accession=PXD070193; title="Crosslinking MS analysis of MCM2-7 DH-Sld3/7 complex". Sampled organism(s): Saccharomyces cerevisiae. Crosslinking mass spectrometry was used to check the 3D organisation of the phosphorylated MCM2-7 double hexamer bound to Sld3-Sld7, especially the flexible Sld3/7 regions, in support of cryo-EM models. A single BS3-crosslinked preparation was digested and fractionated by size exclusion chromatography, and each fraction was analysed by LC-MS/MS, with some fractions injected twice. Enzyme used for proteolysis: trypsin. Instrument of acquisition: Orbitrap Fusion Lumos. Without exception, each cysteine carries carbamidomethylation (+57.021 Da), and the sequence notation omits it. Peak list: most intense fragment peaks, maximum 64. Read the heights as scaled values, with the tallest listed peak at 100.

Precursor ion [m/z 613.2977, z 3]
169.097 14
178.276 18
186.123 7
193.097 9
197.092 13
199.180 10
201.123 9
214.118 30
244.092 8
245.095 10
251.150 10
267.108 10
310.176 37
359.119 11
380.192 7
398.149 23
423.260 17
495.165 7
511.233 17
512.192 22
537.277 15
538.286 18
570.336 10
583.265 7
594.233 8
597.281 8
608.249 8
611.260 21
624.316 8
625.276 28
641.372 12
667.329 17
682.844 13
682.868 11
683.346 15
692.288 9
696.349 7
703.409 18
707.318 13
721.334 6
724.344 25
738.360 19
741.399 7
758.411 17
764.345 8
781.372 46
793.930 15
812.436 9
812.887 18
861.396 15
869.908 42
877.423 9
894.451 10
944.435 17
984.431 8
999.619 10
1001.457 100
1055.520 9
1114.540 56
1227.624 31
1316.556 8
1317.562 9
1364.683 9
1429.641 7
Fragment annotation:
* 186.123 = a2
* 197.092 = b2-NH3
* 214.118 = b2
* 244.092 = int. NE
* 251.150 = int. HL
* 267.108 = int. EH
* 310.176 = y2
* 359.119 = int. NED
* 380.192 = int. EHL
* 398.149 = int. MEH
* 423.260 = y3
* 511.233 = int. MEHL
* 512.192 = int. NMEH
* 538.286 = y4
* 583.265 = a5
* 594.233 = b5-NH3
* 611.260 = b5
* 667.329 = y5
* 682.844 = y11^2+
* 683.346 = y11^2+ 13C
* 696.349 = a6
* 707.318 = b6-NH3
* 724.344 = b6
* 738.360 = y12-H2O^2+
* 764.345 = y6-NH3
* 781.372 = y6
* 812.887 = y13^2+
* 861.396 = y14-NH3^2+
* 869.908 = y14^2+
* 877.423 = b8-NH3
* 894.451 = b8
* 944.435 = y7
* 984.431 = y8-NH3
* 1001.457 = y8
* 1114.540 = y9
* 1227.624 = y10
* 1364.683 = y11
Candidate: VNMEHLIGYNEDIYK
Match probability: 0.99
Could also be: none
Formula: C82H124N20O26S
Precursor error: -0.2 ppm